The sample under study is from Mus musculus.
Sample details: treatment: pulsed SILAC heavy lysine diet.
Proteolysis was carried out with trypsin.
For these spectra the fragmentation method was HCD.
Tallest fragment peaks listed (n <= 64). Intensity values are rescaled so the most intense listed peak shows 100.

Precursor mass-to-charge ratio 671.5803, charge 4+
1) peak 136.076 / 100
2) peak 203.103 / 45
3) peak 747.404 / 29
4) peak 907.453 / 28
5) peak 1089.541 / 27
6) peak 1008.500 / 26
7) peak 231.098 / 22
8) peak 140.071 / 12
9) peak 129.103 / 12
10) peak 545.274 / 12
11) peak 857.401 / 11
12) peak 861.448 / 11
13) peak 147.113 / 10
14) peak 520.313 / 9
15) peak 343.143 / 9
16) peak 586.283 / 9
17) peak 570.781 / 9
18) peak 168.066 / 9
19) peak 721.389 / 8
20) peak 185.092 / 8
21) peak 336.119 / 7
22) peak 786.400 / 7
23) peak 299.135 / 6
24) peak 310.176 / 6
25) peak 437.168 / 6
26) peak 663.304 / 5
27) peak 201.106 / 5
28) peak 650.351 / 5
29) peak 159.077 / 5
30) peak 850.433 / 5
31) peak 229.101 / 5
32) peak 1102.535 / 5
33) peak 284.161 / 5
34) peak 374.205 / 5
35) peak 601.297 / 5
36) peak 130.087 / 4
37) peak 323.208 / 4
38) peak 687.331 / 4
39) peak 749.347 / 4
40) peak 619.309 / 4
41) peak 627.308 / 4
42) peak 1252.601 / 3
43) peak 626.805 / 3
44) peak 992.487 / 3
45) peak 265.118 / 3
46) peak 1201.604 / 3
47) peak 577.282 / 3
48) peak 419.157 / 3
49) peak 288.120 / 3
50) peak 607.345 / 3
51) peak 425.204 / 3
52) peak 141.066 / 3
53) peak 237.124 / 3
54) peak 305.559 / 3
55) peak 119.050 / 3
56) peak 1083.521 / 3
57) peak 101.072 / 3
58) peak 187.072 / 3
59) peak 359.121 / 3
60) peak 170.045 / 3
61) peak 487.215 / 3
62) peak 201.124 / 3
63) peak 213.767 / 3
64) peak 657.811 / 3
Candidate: TEGGTTVTVKDDQVYPMNPPKYDK 0.90
Elemental formula: C117H183N29O41S
Precursor error: +2.8 ppm
Matched intensity: 61%
Backbone bonds with an ion: 10 of 23
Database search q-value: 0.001
Protein: Myosin-1 (Myh1, Q5SX40)
Location: 64-87
Species: Mus musculus
Annotation:
y1 +K	147.113
y3 +YD	425.204
y5 +PK	650.351
y6 +P	747.404
y6^2	374.205
y7 +N	861.448
y8 +M	992.487
y10 +YP	1252.601
y10^2	626.805
b2 +TE	231.098
b3 +G	288.120
b11	1089.541
b11^2	545.274
y1-18	129.103
y1-17	130.087
b13-18^2	657.811
a2	203.103
int. GT-18	141.066
int. GT	159.077
int. EG	187.072
int. PM-28	201.106
int. TV	201.124
int. PM	229.101
int. PPK	323.208
int. PMN	343.143
int. DDQ	359.121
int. KDDQ	487.215
int. PPKYD	601.297
imm Q	101.072
imm Y	136.076
y10^2 13C	627.308
Probably mixed in: DGYTGENSPLYK (2+, m/z 672.31): y2 310.176, b3 336.119, b4 437.168, y4 520.313, y5 607.345, y6 721.389, y7 850.433, y8 907.453, y9 1008.500